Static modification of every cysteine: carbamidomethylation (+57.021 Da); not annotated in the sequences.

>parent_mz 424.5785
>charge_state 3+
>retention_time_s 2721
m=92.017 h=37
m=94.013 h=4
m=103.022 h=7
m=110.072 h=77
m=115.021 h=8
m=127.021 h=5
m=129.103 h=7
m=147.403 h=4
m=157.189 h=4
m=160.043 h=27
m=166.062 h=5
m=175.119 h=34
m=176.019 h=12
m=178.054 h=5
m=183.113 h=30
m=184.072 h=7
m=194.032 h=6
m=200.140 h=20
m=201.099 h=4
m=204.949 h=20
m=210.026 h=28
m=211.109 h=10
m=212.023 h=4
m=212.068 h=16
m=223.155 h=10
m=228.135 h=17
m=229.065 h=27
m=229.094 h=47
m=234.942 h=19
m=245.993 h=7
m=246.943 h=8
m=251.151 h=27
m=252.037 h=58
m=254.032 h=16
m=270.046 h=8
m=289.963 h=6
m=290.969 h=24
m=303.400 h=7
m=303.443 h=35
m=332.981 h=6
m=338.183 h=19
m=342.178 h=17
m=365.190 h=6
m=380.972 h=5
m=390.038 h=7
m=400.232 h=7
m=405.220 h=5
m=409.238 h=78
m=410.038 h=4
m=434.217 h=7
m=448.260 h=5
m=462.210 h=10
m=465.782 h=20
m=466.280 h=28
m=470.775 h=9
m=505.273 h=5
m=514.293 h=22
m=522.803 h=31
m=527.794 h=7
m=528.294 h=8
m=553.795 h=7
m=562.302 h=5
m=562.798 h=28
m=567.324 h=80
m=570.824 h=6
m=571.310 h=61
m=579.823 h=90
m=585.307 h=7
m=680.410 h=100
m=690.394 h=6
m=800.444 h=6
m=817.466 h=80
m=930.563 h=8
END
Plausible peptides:
- LNNLHLTKYR (firm, 99%)
Mods: none; Molecular formula: C57H94N18O15; From protein: Large ribosomal subunit protein eL14 (RpL14, Q95ZE8); Location: 52-61; Taxon: Drosophila virilis; Residues whose order the peaks leave open: none
Peaks accounted for: y1 175.119; y2 338.183; y3 466.280; y4 567.324; y5 680.410; y6 817.466; y6^2 409.238; y7 930.563; y7^2 465.782; y8^2 522.803; y9^2 579.823; b2 228.135; b3 342.178; y6-NH3 800.444; y6-H2O^2 400.232; y8-NH3^2 514.293; y9-H2O^2 570.824; y9-NH3^2 571.310; b2-NH3 211.109; a2 200.140; internal NN-CO 201.099; internal LH-CO 223.155; internal NN 229.094; internal LH 251.151; Imm-H 110.072

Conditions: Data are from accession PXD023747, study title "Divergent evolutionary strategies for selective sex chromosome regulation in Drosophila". Biological source: Drosophila virilis. The peptides result from digestion with trypsin. The instrument in this experiment was Q Exactive HF; ions were fragmented by HCD.